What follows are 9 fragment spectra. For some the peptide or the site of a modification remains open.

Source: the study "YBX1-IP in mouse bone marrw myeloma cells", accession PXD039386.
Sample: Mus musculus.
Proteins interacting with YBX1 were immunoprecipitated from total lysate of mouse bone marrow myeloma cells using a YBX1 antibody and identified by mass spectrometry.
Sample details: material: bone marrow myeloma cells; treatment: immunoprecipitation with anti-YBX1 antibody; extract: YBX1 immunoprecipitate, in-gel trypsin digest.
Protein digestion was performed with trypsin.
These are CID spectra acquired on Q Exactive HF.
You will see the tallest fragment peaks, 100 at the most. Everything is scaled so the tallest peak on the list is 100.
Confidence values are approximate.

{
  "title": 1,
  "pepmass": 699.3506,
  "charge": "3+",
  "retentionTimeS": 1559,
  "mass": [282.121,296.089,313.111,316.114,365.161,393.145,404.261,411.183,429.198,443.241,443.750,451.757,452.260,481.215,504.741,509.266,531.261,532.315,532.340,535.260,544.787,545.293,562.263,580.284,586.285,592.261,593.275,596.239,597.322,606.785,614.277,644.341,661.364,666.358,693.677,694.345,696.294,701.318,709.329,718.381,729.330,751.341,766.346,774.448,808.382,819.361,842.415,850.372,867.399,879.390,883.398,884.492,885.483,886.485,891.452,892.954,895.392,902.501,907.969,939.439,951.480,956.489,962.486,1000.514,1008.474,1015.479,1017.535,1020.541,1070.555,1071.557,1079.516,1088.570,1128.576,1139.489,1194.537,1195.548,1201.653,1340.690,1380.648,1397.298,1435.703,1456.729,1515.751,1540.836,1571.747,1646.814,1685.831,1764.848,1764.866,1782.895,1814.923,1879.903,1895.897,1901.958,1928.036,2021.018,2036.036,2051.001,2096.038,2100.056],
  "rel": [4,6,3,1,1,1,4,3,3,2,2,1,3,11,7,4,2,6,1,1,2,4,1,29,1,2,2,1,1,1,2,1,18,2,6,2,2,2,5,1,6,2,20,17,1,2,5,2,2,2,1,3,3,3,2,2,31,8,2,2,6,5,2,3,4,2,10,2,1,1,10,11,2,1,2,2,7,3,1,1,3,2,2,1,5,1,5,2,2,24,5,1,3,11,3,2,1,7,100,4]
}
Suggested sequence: (cam)-HGVGRC(cam)GQVWALGLRC(cam)GR (0.20) / H(cam)GVGRC(cam)GQVWALGLRC(cam)GR (0.15) / none of these (0.65)
Fragment annotation, taking the likeliest candidate: {"2096.038": "parent", "661.364": "y5", "1088.570": "y9", "1901.958": "y17", "902.501": "y8", "504.741": "b9^2", "693.677": "parent-NH3^3", "951.480": "y17^2", "1008.474": "b9", "886.485": "y8-NH3 isotope", "885.483": "y8-NH3", "1435.703": "b13", "443.241": "y8-NH3^2", "544.787": "y9^2", "1195.548": "b10 isotope", "1194.537": "b10", "1515.751": "y13-NH3", "451.757": "y8^2", "718.381": "y6", "644.341": "y5-NH3", "1071.557": "y9-NH3"}

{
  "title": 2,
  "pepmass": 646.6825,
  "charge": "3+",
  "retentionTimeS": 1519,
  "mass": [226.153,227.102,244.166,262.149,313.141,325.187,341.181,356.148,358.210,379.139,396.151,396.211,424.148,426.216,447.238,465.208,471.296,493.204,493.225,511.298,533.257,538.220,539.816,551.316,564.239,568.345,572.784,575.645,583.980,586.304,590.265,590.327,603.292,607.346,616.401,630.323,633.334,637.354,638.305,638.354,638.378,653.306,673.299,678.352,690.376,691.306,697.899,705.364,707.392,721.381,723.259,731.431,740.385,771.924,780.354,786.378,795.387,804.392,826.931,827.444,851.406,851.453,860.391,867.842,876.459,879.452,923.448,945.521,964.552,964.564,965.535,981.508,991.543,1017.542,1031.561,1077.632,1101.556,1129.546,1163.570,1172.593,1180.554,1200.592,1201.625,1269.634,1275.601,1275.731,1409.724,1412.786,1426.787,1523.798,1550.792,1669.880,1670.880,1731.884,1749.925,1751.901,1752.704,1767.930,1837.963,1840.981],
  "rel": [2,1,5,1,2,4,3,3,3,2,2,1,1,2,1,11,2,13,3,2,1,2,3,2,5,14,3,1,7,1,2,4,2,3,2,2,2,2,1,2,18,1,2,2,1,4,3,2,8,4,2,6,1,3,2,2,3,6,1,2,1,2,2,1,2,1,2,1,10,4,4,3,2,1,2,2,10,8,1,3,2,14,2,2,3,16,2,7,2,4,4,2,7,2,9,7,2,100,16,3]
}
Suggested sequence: VAPEEHPTLLT(-h2o)EAPLNPK (0.55) / VAPEEHPTLLTE(-h2o)APLNPK (0.25) / none of these (0.20)
Fragment annotation, taking the likeliest candidate: {"1767.930": "y16", "638.378": "y12^2", "1275.731": "y12", "568.345": "y5", "493.204": "internal PEEH", "465.208": "internal EHPT", "964.552": "y9", "1749.925": "y16-H2O", "1670.880": "y15", "1412.786": "y13", "244.166": "y2", "325.187": "internal PLN", "691.306": "internal PEEHPT", "356.148": "internal PEE", "358.210": "y3", "341.181": "y3-NH3", "697.899": "y13-H2O^2", "551.316": "y5-NH3", "396.151": "internal EEH", "851.453": "y8", "637.354": "internal PTLLT(-h2o)E", "471.296": "y4", "1077.632": "y10", "227.102": "internal PE", "826.931": "y15-H2O^2"}

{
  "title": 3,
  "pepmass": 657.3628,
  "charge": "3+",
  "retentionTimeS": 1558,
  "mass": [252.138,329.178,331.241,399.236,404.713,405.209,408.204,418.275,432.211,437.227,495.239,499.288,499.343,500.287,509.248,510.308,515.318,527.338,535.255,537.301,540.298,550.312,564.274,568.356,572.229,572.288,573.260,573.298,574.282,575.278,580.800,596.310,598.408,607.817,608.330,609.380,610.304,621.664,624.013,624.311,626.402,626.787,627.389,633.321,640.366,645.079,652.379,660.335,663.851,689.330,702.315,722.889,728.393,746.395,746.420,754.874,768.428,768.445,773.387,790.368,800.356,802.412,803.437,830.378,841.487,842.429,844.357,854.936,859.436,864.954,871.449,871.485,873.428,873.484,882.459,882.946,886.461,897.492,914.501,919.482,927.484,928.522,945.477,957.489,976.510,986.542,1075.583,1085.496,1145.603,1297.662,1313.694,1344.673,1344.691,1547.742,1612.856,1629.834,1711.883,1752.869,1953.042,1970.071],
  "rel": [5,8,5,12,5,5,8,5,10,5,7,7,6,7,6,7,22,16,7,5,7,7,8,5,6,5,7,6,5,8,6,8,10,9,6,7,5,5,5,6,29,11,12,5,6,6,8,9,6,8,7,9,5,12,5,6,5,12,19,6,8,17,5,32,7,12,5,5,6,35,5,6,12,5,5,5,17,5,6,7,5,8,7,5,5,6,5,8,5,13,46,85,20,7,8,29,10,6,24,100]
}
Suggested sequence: KLVWVPSSKN(-nh3)GFEPASLK (0.70) / none of these (0.30)
Fragment annotation: {"1970.071": "parent", "1344.673": "y13", "864.954": "y16^2", "1629.834": "y15", "626.402": "b5", "515.318": "y5", "527.338": "b4", "399.236": "internal LVW", "1711.883": "y16-NH3", "598.408": "a5", "609.380": "b5-NH3", "945.477": "y9", "510.308": "b4-NH3", "580.800": "y11^2", "663.851": "b12^2", "624.311": "y12^2", "728.393": "b13^2", "572.288": "y11-NH3^2", "803.437": "b15-H2O^2"}

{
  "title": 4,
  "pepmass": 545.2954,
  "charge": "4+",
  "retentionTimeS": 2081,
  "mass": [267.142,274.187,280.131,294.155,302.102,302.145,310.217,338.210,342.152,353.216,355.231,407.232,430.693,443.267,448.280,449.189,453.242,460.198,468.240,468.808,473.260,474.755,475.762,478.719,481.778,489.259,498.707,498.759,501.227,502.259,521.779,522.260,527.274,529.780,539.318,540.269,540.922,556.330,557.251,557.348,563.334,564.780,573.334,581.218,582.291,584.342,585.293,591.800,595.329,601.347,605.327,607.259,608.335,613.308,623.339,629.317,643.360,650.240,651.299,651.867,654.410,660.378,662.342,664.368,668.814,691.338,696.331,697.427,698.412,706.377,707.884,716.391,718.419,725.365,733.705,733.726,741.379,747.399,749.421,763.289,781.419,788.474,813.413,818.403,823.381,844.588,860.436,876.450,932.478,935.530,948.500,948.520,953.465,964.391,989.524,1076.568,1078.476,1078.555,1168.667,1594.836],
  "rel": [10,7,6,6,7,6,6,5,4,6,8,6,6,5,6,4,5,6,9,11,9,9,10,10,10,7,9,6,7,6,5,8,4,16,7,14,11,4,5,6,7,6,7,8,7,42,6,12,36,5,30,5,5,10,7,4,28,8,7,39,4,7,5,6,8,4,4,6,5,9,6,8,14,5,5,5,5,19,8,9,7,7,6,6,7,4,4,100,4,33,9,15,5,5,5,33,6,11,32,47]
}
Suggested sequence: KQDVIYELIQTELH(cam)HVR (0.35) / KQDVIYELIQTELHH(cam)VR (0.35) / none of these (0.30)
Fragment annotation, taking the likeliest candidate: {"876.450": "b7", "1594.836": "y12", "584.342": "b5", "651.867": "y10^2", "595.329": "y9^2", "1076.568": "y8", "605.327": "y4", "643.360": "y10-NH3^2", "747.399": "b6", "529.780": "y8-H2O^2", "718.419": "y5", "948.500": "y7", "474.755": "y7^2", "716.391": "y11^2", "274.187": "y2", "707.884": "y11-NH3^2", "453.242": "b4-H2O", "989.524": "b8"}

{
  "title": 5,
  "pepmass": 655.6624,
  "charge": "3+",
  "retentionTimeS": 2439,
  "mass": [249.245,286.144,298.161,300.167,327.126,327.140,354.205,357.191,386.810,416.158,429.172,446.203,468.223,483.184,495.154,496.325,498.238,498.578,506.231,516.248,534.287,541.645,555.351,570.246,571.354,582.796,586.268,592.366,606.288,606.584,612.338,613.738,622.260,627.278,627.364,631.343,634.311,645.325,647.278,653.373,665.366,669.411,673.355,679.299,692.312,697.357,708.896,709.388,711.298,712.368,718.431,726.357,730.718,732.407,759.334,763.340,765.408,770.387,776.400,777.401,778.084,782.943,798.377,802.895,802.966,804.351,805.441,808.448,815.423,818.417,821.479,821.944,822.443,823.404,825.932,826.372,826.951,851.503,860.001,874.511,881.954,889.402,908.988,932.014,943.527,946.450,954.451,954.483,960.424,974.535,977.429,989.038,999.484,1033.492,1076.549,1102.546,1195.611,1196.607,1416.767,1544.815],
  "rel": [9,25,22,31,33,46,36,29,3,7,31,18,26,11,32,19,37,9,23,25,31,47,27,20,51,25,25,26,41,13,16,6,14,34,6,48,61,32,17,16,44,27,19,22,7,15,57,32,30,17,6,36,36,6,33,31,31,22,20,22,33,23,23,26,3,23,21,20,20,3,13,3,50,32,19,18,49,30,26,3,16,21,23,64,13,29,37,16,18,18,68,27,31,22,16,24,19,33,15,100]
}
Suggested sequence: DAQVGWIQIVEDLH(cam)ER (0.30) / DAQVGWIQIVEDLHE(cam)R (0.05) / none of these (0.65)
Fragment annotation, taking the likeliest candidate: {"498.238": "y3", "954.451": "y7", "726.357": "y5", "534.287": "y8^2", "770.387": "b7", "776.400": "y12^2", "825.932": "y13^2", "1195.611": "y9"}

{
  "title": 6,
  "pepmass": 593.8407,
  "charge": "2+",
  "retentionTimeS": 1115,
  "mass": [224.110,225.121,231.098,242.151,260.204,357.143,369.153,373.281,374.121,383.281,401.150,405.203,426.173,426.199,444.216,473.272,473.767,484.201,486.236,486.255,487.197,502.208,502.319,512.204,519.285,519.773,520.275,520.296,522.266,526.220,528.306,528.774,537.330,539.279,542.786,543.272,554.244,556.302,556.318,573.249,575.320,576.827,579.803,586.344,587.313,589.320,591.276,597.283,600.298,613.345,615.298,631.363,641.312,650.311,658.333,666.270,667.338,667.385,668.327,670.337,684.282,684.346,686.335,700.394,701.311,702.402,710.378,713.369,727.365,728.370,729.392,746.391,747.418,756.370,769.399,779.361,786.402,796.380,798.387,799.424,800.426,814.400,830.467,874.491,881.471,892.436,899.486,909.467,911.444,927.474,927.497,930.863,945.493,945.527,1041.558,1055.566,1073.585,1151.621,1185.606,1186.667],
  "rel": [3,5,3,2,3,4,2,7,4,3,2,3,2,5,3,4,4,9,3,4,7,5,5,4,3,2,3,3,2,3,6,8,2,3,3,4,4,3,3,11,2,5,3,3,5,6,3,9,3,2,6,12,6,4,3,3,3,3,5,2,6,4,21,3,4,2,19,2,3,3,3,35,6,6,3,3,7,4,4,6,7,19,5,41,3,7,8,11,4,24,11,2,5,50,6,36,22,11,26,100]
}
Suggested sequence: LQAKDEELLK (0.99)
Chemical formula: C52H91N13O18
Mass error: +5.3 ppm
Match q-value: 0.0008
Stretches of unproven order: L9-K10
Fragment annotation: {"1186.667": "parent", "945.527": "y8", "874.491": "y7", "1055.566": "y9-H2O", "746.391": "y6", "927.474": "b8", "1073.585": "y9", "814.400": "b7", "631.363": "y5", "927.497": "y8-H2O", "909.467": "b8-H2O", "899.486": "a8", "528.774": "y9-NH3^2", "373.281": "y3", "786.402": "a7", "502.319": "y4", "225.121": "b2-NH3", "668.327": "b6-NH3", "796.380": "b7-H2O", "374.121": "internal DEE", "473.272": "y8^2", "728.370": "y6-H2O", "539.279": "b5-NH3", "667.338": "b6-H2O", "556.302": "b5", "242.151": "b2", "613.345": "y5-H2O"}

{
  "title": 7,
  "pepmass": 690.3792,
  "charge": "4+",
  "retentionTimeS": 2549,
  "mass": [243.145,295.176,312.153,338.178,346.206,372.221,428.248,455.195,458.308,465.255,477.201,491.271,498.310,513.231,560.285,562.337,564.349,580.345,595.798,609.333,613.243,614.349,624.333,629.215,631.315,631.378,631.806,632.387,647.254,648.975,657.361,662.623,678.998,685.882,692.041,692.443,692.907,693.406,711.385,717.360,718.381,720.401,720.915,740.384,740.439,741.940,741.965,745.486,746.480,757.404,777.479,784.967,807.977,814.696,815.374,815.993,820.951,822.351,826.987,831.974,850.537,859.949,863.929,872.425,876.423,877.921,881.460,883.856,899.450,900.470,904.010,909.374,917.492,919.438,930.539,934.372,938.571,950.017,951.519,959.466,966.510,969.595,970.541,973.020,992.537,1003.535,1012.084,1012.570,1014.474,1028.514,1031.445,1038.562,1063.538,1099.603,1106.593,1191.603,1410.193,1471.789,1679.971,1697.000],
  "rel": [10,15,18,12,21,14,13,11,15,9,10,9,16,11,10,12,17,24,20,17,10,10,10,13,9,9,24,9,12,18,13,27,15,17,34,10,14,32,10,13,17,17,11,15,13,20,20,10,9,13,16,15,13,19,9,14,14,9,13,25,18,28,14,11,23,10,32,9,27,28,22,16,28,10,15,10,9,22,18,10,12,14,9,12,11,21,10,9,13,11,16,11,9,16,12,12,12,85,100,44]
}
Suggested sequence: LHSLLGDYYQAIK(cam)VLENIELNKK (0.20) / LHSLLGDYYQAIKVLE(cam)NIELNKK (0.15) / none of these (0.65)
Fragment annotation, taking the likeliest candidate: {"1679.971": "y14-NH3", "1697.000": "y14", "881.460": "b8-H2O", "899.450": "b8", "1003.535": "y16-NH3^2", "595.798": "b10^2", "564.349": "b5", "718.381": "b7-H2O", "685.882": "parent-H2O^4", "784.967": "y13^2", "930.539": "y15^2", "372.221": "y3-NH3", "692.907": "y11^2", "820.951": "b14-H2O^2", "740.439": "y12-H2O^2", "338.178": "b3", "455.195": "internal YYQ", "614.349": "y5-NH3", "1012.084": "y16^2", "631.378": "y5", "631.315": "b11^2"}

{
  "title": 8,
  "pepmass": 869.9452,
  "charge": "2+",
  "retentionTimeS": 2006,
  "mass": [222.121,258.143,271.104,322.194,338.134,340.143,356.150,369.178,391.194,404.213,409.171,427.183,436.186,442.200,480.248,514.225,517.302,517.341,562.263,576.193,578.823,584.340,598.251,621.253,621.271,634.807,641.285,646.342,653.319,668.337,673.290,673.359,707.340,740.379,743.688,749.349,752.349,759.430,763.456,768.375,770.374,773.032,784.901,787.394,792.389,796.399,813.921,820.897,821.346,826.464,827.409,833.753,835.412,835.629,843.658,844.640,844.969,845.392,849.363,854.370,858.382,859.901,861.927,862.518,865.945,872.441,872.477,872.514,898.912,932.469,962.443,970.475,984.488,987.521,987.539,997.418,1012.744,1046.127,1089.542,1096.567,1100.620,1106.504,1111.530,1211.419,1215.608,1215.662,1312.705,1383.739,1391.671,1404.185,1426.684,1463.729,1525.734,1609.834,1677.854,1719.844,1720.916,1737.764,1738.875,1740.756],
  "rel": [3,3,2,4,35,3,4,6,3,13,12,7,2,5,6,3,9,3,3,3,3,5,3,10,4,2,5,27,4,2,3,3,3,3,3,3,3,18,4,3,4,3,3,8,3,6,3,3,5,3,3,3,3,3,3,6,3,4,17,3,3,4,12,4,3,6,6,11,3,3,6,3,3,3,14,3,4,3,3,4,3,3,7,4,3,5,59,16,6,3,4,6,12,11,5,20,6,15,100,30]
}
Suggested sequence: EPEAPDLDLIEIEQK (0.99)
Chemical formula: C76H123N17O29
Mass error: +4.9 ppm
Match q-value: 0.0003
Stretches of unproven order: P2-E3, E13-K15
Fragment annotation: {"1738.875": "parent", "1312.705": "y11", "338.134": "b3-H2O", "646.342": "y5", "759.430": "y6", "849.363": "b8-H2O", "1383.739": "y12", "987.539": "y8", "404.213": "y3", "409.171": "b4-H2O", "1609.834": "y14", "872.514": "y7", "621.253": "b6-H2O", "517.302": "y4", "427.183": "b4", "962.443": "b9-H2O", "1215.662": "y10", "356.150": "b3", "752.349": "b7", "1100.620": "y9", "258.143": "y2-NH3"}

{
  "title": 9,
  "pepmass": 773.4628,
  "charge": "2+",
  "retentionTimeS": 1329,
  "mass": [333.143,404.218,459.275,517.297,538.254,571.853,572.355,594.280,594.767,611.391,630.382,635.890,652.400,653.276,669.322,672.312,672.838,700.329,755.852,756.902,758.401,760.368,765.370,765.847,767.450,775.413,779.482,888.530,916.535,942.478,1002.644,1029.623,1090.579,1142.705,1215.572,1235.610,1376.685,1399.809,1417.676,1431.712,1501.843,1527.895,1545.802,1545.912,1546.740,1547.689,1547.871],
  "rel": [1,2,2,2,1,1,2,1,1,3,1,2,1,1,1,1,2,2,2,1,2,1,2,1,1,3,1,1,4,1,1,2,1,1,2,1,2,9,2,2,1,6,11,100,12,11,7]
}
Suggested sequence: LEVIRPAHILQEK (0.90)
Chemical formula: C70H120N20O19
Mass error: +4.6 ppm
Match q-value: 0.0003
Stretches of unproven order: L1-E2, V3-R5, P6-A7
Fragment annotation: {"1545.912": "parent", "1399.809": "b12", "916.535": "b8", "611.391": "b5", "404.218": "y3", "517.297": "y4", "635.890": "b11^2", "1029.623": "b9", "767.450": "y6", "779.482": "b7", "630.382": "y5", "652.400": "y11^2", "571.853": "b10^2", "1142.705": "b10"}